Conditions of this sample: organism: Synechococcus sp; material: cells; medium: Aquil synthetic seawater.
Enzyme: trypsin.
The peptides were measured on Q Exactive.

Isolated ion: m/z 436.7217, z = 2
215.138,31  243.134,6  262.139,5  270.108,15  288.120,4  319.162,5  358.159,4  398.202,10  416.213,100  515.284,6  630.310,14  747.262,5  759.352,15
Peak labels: 262.14 y2 +DK, 319.16 y3 +G, 416.21 y4 +P, 515.28 y5 +V, 630.31 y6 +D, 759.35 y7 +E, 243.13 b2 +IE, 358.16 b3 +D, 398.20 y4-H2O, 215.14 a2, 270.11 int(PGD)
Match: IEDVPGDK
Estimated confidence: near certain
Not ruled out: -
Modifications: none
Molecular formula: C37H61N9O15
Theoretical neutral mass: 871.4287 Da
Share of listed intensity explained: 96%
Bonds covered: 6 of 7
Neutral mass: 871.429 Da
Order not fixed by the main ion series: D7-K8